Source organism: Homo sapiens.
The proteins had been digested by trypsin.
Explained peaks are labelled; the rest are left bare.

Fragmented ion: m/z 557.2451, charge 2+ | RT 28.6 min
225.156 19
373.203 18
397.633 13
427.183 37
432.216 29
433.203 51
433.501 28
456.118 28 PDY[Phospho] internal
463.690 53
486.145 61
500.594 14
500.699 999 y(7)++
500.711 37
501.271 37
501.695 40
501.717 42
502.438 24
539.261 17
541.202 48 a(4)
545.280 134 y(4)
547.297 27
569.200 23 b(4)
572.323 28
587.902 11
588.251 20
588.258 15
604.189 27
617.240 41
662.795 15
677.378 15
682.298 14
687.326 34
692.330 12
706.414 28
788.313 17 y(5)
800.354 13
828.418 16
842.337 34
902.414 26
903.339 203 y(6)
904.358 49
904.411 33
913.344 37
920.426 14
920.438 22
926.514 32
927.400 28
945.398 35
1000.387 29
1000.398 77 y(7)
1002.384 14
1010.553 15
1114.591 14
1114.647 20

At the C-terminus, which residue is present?
That is arginine (R).

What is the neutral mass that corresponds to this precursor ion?
Using (m/z − 1.00728) × 2, the mass is 1112.476 Da.

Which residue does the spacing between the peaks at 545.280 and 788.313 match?
Observed difference: 243.033. Matching residue: tyrosine (Y) with phosphorylation. Residue mass: 243.030.

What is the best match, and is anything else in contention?
LPDY[Phospho]IC[Carbamidomethyl]PR - very strong, 99%

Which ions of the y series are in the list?
y4, y5, y6 and y7.

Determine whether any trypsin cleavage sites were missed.
No.

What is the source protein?
E3 ubiquitin-protein ligase RNF126 (RNF126, Q9BV68), residues 24 to 31.